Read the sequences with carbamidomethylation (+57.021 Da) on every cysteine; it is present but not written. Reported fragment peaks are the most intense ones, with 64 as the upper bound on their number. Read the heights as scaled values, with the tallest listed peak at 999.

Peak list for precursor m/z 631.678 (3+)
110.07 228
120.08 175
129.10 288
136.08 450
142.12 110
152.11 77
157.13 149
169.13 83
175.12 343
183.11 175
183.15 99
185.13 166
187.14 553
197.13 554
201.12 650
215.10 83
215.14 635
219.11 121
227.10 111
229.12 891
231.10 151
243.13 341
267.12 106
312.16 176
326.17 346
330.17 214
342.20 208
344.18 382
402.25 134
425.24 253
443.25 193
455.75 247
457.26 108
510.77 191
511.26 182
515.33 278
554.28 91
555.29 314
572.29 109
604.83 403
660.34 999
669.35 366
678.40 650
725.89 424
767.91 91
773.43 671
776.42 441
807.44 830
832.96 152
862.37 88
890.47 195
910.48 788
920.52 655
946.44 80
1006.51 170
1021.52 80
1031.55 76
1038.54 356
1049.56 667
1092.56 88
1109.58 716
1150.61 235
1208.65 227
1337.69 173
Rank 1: IDLTLEVAQHLGNNTVR
Assignment confidence: 0.99
Lower-ranked matches: -
Modifications: none | Molecular formula: C81H137N25O27 | Calculated mass: 1892.0116 Da | Matched intensity: 54% | Stretches of unproven order: G12-V16
Peak assignments: imm H at 110.07, y1+ at 175.12, a2+ at 201.12, b2+ at 229.12, internal LE at 243.13, internal DLT-H2O at 312.16, internal DLT at 330.17, b3+ at 342.20, b4-H2O+ at 425.24, b4+ at 443.25, y8++ at 455.75, y9-H2O++ at 510.77, y9-NH3++ at 511.26, y10++ at 555.29, y11++ at 604.83, y6+ at 660.34, y12++ at 669.35, y13++ at 725.89, y14-NH3++ at 767.91, y7+ at 773.43, y14++ at 776.42, y15++ at 832.96, y16++ at 890.47, y8+ at 910.48, y9-NH3+ at 1021.52, y9+ at 1038.54, y10-NH3+ at 1092.56, y10+ at 1109.58, y11+ at 1208.65, y12+ at 1337.69
Probably co-isolated: LTELEYLNLR (2+, m/z 632.35): b2+ at 215.14, b3+ at 344.18, y3+ at 402.25, b4+ at 457.26, y4+ at 515.33, y5+ at 678.40, y6+ at 807.44, y7+ at 920.52, y8+ at 1049.56, y9+ at 1150.61

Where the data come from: Enzymatic digestion was performed using trypsin. Instrument: Orbitrap Exploris 480 (fragmentation by HCD).